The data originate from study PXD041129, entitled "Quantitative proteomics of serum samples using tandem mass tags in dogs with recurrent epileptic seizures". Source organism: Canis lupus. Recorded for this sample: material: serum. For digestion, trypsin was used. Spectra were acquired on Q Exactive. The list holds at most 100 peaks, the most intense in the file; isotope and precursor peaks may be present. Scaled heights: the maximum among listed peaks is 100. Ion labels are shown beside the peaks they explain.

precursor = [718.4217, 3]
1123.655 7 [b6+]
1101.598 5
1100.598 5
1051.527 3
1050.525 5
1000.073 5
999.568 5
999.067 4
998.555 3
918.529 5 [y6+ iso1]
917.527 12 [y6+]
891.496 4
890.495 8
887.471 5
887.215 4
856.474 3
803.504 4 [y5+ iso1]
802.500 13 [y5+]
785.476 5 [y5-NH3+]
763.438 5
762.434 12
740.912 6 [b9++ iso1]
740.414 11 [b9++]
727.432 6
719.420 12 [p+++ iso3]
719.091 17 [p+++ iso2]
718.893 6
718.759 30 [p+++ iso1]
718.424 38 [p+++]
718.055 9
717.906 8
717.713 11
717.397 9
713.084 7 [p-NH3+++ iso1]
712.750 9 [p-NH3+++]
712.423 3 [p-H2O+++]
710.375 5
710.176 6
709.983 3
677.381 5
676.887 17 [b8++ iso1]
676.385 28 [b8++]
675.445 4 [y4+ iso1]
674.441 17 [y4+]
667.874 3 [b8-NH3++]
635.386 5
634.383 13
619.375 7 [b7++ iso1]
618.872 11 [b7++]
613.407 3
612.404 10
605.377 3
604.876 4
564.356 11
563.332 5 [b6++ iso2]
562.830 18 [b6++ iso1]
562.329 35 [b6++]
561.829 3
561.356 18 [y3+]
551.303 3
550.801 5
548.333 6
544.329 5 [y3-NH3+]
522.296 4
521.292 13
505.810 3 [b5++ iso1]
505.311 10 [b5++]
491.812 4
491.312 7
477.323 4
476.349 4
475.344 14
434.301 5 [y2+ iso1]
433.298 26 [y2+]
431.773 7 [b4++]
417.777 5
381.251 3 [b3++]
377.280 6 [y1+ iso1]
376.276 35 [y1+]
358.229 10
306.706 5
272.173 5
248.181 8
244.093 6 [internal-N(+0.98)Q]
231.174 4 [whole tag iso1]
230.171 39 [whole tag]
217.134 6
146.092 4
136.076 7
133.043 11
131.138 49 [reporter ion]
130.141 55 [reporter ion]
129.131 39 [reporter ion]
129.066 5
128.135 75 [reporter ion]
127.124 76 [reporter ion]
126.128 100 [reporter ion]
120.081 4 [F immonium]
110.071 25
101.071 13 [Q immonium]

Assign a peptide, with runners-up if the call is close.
{"(+229.16)-K(+229.16)SSTFNLN(+0.98)QLQGK(+229.16)": "99%"}

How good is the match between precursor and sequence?
Theoretical m/z 718.4226; mass error -1.3 ppm.

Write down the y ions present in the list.
y1, y2, y3, y4, y5 and y6.